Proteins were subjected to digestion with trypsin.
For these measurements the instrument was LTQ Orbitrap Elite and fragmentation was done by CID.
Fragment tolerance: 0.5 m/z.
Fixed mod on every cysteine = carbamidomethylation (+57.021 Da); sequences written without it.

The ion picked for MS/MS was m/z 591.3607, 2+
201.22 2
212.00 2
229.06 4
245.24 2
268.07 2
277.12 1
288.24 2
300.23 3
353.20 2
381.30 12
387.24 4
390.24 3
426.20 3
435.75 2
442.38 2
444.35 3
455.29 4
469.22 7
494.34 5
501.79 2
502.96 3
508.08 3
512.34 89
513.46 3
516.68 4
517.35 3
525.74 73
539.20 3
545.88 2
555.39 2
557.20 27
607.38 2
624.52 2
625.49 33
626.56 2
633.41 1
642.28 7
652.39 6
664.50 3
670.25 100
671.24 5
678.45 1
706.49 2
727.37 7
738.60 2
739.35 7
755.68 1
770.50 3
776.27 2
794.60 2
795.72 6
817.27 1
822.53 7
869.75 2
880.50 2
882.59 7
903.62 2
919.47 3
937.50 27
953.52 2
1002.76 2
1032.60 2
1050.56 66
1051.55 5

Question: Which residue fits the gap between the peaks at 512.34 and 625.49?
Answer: gap=113.15; residue=leucine or isoleucine (L/I); residue mass=113.08

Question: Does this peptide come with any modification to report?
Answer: No reportable modification.

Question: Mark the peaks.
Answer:
* 245.24 = y2 +II
* 455.29 = y4 +PL
* 512.34 = y5 +G
* 625.49 = y6 +I
* 738.60 = y7 +L
* 882.59 = y9 +SG
* 953.52 = y10 +A
* 229.06 = b2 +DI
* 300.23 = b3 +A
* 387.24 = b4 +S
* 557.20 = b6 +GL
* 670.25 = b7 +I
* 727.37 = b8 +G
* 937.50 = b10 +PL
* 1050.56 = b11 +I
* 494.34 = y5-H2O
* 607.38 = y6-H2O
* 426.20 = b5-H2O
* 539.20 = b6-H2O
* 652.39 = b7-H2O
* 919.47 = b10-H2O
* 1032.60 = b11-H2O
* 513.46 = y5 isotope
* 626.56 = y6 isotope
* 671.24 = b7 isotope
* 1051.55 = b11 isotope

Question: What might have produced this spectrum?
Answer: DIASGLIGPLII (99%)